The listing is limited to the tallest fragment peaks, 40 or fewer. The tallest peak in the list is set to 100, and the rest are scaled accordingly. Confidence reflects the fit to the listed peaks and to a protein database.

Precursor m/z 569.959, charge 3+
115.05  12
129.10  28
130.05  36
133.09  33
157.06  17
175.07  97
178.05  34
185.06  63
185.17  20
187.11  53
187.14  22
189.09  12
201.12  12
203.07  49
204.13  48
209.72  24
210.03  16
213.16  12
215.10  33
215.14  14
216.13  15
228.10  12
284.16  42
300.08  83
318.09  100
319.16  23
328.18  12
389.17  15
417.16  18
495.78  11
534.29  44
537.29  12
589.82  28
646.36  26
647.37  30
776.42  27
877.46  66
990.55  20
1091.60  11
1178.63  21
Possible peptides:
1) DSDVLSTLTEISKDGK [very strong, 99%]
PTMs: none
Elemental formula: C71H122N18O30
Intensity explained: 82%
Backbone bonds with an ion: 12 of 15
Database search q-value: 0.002
Neutral mass: 1706.855 Da
Cleavage: one end was not made by the enzyme
Order not fixed by the main ion series: D1-S2, S12-K13, G15-K16
Labelled peaks: 129.10 y1-H2O; 175.07 a2; 185.06 b2-H2O; 185.17 internal-VL-CO; 187.11 y2-NH3; 187.14 internal-TL-CO; 189.09 internal-ST; 201.12 internal-LS; 203.07 b2; 204.13 y2; 213.16 internal-VL; 215.10 internal-DV; 215.14 internal-TL; 216.13 internal-SK; 300.08 b3-H2O; 318.09 b3; 319.16 y3; 328.18 internal-DVL; 389.17 a4; 417.16 b4; 495.78 y9(2+); 534.29 y5; 537.29 y10-H2O(2+); 589.82 y11(2+); 646.36 y12(2+); 647.37 y6; 776.42 y7; 877.46 y8; 990.55 y9; 1091.60 y10; 1178.63 y11

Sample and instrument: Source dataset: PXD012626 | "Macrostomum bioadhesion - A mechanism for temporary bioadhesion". This sample is of Macrostomum lignano origin. Sample details: strain: DV1; material: adhesive footprints. Digestion: trypsin. Instrument: Q Exactive (fragmentation by HCD).